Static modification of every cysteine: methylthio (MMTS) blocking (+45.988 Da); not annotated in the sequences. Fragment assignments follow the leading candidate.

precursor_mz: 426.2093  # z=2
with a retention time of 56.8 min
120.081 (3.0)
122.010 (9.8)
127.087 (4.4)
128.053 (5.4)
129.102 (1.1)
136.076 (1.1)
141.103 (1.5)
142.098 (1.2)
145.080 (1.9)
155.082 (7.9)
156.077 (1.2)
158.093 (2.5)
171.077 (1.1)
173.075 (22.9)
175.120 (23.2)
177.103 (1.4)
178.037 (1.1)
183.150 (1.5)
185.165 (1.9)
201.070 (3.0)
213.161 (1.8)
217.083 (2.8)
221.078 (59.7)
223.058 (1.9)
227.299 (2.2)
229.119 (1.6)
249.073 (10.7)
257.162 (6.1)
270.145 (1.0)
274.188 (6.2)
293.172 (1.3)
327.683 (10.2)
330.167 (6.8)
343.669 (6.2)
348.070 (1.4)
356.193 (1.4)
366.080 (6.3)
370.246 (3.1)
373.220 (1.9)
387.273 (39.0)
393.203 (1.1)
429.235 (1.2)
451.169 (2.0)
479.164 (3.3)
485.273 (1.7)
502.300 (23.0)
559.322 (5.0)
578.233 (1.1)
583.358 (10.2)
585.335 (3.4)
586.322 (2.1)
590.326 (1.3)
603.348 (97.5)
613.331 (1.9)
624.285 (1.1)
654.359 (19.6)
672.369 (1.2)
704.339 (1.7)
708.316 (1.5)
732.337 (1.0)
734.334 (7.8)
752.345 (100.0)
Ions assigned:
175.120 y(1) +R
274.188 y(2) +V
387.273 y(3) +L
502.300 y(4) +D
603.348 y(5) +T
752.345 y(6) +C
249.073 b(2) +VC
578.233 b(5) +TDL
158.093 y(1)-17
257.162 y(2)-17
370.246 y(3)-17
485.273 y(4)-17
585.335 y(5)-18
586.322 y(5)-17
293.172 y(5)-18^2+
734.334 y(6)-18
221.078 a(2)
185.165 internal LV-28
213.161 internal LV
217.083 internal TD
229.119 internal DL
330.167 internal TDL
348.070 internal CTD-18
366.080 internal CTD
429.235 internal TDLV
479.164 internal CTDL
Best candidate: VCTDLVR
Assignment confidence: 0.99
Modifications: only the fixed ones
Precursor error: -0.1 ppm
Matched intensity: 75%
Bond coverage: 6 of 6
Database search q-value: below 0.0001

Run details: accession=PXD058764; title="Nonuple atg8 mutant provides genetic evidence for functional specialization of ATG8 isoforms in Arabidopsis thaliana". The sample material stems from Arabidopsis thaliana. Sample details: strain: Col-0; material: seedlings, 7-day-old; extract: streptavidin pull-down of biotinylated proteins, on-bead trypsin digest. Digestion of the proteins employed trypsin. These are HCD spectra acquired on Orbitrap Exploris 480.